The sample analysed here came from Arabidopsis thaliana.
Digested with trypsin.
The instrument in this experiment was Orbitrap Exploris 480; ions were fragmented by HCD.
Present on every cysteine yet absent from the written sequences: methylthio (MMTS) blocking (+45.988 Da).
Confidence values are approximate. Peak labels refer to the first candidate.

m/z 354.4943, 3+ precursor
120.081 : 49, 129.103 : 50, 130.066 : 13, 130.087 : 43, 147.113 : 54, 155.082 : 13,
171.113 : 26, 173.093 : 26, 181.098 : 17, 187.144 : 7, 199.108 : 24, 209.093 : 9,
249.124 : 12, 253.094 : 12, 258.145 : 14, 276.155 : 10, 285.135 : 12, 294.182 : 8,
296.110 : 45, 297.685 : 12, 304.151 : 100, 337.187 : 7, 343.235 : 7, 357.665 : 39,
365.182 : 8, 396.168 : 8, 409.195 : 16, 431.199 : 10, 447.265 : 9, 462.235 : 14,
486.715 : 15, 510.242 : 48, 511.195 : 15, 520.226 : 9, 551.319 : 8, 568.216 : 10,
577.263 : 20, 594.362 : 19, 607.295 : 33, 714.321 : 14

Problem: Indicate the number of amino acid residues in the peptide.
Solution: 8 amino acid residues.

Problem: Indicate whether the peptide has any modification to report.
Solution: No.

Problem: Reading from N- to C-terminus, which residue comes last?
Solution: Lysine (K)

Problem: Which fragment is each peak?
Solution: F immonium 120.081 | y1-H2O+ 129.103 | y1-NH3+ 130.087 | y1+ 147.113 | a2+ 173.093 | y2-H2O+ 258.145 | y2+ 276.155 | y5++ 357.665 | y6++ 431.199 | y3+ 462.235 | y7-H2O++ 486.715 | internal HDWE 568.216 | y4+ 577.263 | y5+ 714.321

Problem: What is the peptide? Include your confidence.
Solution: AEFHDWEK
Chance of being right: 99%
Also possible: nothing close

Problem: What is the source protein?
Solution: Splicing factor Cactin (CTN, F4I2J8), residues 199 to 206; it is shared, with other genes numbering 2.

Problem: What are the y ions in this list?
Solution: y1, y2, y3, y4, y5 and y6.